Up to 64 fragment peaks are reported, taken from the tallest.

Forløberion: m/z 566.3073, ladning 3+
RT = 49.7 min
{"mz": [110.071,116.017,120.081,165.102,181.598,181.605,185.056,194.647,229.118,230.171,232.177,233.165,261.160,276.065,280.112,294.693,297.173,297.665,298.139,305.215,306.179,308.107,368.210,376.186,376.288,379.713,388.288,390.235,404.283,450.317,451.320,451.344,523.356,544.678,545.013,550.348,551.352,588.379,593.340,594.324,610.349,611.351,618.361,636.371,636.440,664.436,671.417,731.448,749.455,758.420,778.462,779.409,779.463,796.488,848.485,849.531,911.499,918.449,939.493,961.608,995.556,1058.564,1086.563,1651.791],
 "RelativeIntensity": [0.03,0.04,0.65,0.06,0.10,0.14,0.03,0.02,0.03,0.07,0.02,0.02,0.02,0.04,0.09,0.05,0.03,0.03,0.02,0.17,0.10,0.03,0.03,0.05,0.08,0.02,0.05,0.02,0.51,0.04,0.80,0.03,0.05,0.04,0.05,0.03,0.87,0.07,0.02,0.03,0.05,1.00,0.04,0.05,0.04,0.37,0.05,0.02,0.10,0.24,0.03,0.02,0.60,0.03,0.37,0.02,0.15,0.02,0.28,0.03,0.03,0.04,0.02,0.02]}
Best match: (tmtpro)-VFLDC(cam)FC(cam)K(tmtpro)
Conf.: 99%
Could also be: none
PTMs: a TMTpro tag on the N-terminus, carbamidomethylation on C5, carbamidomethylation on C7 and a TMTpro tag on K8
Formula: C65[13C]14H123N13[15N]4O19S2
Theoretical neutral mass: 1695.8974 Da
Error: +1.6 ppm
Explained intensity: 78%
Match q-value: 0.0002
Observed mass: 1695.900 Da
Assignments:
120.08	imm(F)
229.12	internal-LD
233.17	internal-FL-CO
261.16	internal-FL
276.07	internal-DC(cam)
280.11	internal-C(cam)F-CO
297.67	y2-NH3++
305.22	cleaved tag
306.18	y2++
308.11	internal-C(cam)F
376.19	internal-FLD
376.29	a1
379.71	y3++
404.28	b1
451.32	y1
523.36	a2
551.35	b2
593.34	y2-H2O
594.32	y2-NH3
611.35	y2
636.44	a3
664.44	b3
758.42	y3
779.46	b4
911.50	a5
918.45	y4
939.49	b5
1058.56	a6
1086.56	b6

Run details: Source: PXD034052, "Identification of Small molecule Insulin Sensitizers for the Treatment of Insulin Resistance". The sample was sourced from Mus musculus. Recorded for this sample: multiplex: pooled TMTpro-16plex channels of mixed experimental conditions. Digestion of the proteins employed trypsin. The fragmentation method was HCD, and the measurements were made on Orbitrap Eclipse.